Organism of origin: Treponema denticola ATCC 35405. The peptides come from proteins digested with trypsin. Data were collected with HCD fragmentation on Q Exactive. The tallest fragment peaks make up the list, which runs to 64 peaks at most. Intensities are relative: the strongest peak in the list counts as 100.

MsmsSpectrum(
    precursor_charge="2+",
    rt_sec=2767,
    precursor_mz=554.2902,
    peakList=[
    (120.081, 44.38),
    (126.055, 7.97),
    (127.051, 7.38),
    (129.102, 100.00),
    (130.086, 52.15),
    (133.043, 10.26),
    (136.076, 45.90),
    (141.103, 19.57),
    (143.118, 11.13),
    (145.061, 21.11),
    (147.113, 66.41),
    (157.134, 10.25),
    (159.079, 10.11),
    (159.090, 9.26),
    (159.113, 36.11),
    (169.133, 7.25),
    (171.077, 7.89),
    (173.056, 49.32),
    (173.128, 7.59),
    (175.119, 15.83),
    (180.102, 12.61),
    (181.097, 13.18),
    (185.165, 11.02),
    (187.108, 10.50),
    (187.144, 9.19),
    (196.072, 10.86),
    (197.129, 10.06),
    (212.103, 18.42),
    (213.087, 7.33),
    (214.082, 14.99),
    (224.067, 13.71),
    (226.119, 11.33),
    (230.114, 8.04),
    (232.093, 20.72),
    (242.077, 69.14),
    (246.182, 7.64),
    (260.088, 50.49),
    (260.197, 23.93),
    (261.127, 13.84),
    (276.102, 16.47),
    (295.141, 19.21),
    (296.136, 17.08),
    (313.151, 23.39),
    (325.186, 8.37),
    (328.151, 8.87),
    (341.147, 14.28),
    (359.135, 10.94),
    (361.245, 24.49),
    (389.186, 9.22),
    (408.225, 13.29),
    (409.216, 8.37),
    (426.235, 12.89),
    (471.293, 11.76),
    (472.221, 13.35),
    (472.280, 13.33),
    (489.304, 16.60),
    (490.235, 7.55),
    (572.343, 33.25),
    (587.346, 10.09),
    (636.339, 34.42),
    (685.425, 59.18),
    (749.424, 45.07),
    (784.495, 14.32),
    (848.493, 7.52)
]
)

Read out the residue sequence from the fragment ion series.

The neutral mass of the precursor (m/z 554.2902, 2+) is 1106.566 Da.

The y series is read from the C-terminus and starts from water plus a proton (19.018):
y1 147.113: +128.095 = K
y2 260.197: +113.084 = L/I
y3 361.245: +101.048 = T
y4 489.304: +128.059 = Q
y5 636.339: +147.035 = M(+15.99)
y6 749.424: +113.085 = L/I
y7 848.493: +99.069 = V
Subtract the last y ion from the whole peptide (MH+): 259.08 = possibly C(+57.02) + V, or M + Q

The b-ion series, read from the N-terminus, with a start of 1.007 (one proton):
b2 173.056: +172.049 = possibly D + G
b3 260.088: +87.032 = S

These singly charged ions give only part of the sequence: (172.049 Da)SVLM[Oxidation]QTLK. Any L could be I.

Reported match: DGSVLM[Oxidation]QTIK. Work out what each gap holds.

172.049 Da is DG, whose residues add up to 172.048.
Total: 1106.564 Da calculated, 1106.566 Da from the precursor.

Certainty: 0.99
Assignments:
129.102,y1-H2O
130.086,y1-NH3
145.061,a2
147.113,y1
173.056,b2
232.093,a3
242.077,b3-H2O
260.088,b3
260.197,y2
341.147,b4-H2O
361.245,y3
389.186,internal LM[Oxidation]Q
471.293,y4-H2O
472.280,y4-NH3
489.304,y4
490.235,internal LM[Oxidation]QT
572.343,y5-CH4SO
636.339,y5
685.425,y6-CH4SO
749.424,y6
784.495,y7-CH4SO
848.493,y7